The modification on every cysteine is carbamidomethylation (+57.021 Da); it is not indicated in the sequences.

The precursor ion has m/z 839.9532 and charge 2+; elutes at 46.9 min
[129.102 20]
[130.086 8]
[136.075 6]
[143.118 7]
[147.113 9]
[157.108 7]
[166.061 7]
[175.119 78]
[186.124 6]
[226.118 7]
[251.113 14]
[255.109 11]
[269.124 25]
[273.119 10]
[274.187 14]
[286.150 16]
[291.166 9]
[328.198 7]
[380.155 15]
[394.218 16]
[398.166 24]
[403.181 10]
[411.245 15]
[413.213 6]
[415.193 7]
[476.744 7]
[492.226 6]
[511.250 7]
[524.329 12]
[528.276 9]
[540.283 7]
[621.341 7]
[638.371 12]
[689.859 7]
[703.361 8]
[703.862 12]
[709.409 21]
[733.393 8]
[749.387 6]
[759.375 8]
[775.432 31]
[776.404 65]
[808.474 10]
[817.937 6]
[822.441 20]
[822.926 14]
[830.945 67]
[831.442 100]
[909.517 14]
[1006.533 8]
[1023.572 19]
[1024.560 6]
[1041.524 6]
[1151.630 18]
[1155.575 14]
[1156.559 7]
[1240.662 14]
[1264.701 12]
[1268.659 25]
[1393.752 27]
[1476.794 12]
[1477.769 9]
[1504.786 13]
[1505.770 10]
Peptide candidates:
1. ERELQNTVANLHVR	secure, 99%
Modifications: none; Formula: C70H119N25O23; Calculated mass: 1677.8911 Da; Mass error: +0.5 ppm; Bond coverage: 13 of 13; From protein: Secretory carrier-associated membrane protein 2 (SCAMP2, O15127); Location: 103-116; Precursor neutral mass: 1677.892 Da
Marked peaks:
831.442,prec-NH3 2+
175.119,y1
830.945,prec-H2O 2+
775.432,y13 2+
1393.752,y12
1268.659,b11
269.124,b2-NH3
398.166,b3-NH3
709.409,y6
1023.572,y9
1151.630,y10
394.218,y3-NH3
286.150,b2
411.245,y3
1155.575,b10
1240.662,a11
274.187,y2
909.517,y8
1504.786,b13
1476.794,a13
703.862,b12 2+ 13C
1264.701,y11
524.329,y4
638.371,y5
808.474,y7
528.276,b4
703.361,b12 2+
1006.533,y9-NH3
415.193,b3
476.744,b8-H2O 2+
621.341,y5-NH3
157.108,y1-H2O
511.250,b4-NH3
1041.524,b9

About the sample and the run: Species sampled: Homo sapiens. The sample: clinical group: histologically normal; time: fetal; material: placenta; extract: basic reversed-phase peptide fractionation; method: basic reversed-phase fractionation, LTQ Orbitrap Elite; fraction: 05. Protein cleavage by trypsin. Fragmentation mode: HCD.